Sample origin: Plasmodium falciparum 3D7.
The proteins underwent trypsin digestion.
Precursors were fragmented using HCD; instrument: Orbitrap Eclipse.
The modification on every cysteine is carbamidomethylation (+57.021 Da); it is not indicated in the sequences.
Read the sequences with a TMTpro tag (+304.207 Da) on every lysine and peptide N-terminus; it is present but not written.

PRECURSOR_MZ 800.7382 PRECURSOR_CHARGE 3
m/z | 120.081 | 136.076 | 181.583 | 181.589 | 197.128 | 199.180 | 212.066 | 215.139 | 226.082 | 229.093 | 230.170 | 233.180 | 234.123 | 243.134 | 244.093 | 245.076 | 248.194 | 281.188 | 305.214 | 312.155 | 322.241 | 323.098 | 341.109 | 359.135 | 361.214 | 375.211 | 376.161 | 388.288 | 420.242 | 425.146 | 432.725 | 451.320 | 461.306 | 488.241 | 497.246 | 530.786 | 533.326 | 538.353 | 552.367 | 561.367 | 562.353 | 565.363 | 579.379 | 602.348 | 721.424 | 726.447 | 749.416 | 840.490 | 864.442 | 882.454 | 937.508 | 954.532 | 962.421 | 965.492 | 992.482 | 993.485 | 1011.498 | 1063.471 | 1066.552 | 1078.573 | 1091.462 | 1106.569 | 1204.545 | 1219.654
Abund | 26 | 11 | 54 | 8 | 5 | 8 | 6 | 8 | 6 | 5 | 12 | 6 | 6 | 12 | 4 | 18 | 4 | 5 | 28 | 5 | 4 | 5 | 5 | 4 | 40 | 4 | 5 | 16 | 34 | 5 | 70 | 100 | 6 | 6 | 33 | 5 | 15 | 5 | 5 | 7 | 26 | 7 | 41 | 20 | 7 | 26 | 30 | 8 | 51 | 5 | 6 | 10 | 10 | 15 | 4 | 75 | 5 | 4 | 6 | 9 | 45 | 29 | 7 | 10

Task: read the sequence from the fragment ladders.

The uncharged mass of the precursor at m/z 800.7382 (3+) is 2399.193 Da.

y ions in order from the C-terminus, measured from water plus a proton (19.018):
y1 451.320: +432.302 = K(+304.21)
y2 579.379: +128.059 = Q
y3 726.447: +147.068 = F
y4 840.490: +114.043 = N
y5 954.532: +114.042 = N
Last y -> MH+ (whole peptide): 1445.67 = residues left unassigned

b ladder from the N-terminus, baseline proton = 1.007:
b1 420.242: +419.235 = D with the terminal +304.21
b2 533.326: +113.084 = L/I
b? 962.421: +429.095 = residues left unassigned
b? 1091.462: +129.041 = E
b? 1204.545: +113.083 = L/I

b 1204.545 plus y 954.532 differs from the neutral mass plus two protons by 242.13 = a gap consistent with E + L/I

Reading, N- to C-terminus: DL(429.095 Da)EL(242.13 Da)NNFQK (unresolved stretches are given as masses). L = Leu or Ile.

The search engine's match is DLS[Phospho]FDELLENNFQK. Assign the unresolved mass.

429.095 = S[Phospho]FD (calculated 429.094)
242.13 = LE (calculated 242.127)
Its calculated mass is 2399.191 Da, and the precursor gives 2399.193.

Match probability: 0.99
Identified fragments: 120.081 = imm F, 215.139 = EL-CO internal, 226.082 = EN-H2O internal, 229.093 = NN internal, 243.134 = EL internal, 244.093 = EN internal, 245.076 = DE internal, 305.214 = tag ion, 376.161 = NNF internal, 420.242 = b_1, 451.320 = y_1, 533.326 = b_2, 561.367 = y_2-H2O, 562.353 = y_2-NH3, 579.379 = y_2, 602.348 = b_3-H3PO4, 726.447 = y_3, 749.416 = b_4-H3PO4, 840.490 = y_4, 864.442 = b_5-H3PO4, 937.508 = y_5-NH3, 954.532 = y_5, 962.421 = b_5, 993.485 = b_6-H3PO4, 1063.471 = a_6, 1066.552 = y_6-NH3, 1091.462 = b_6, 1106.569 = b_7-H3PO4, 1204.545 = b_7, 1219.654 = b_8-H3PO4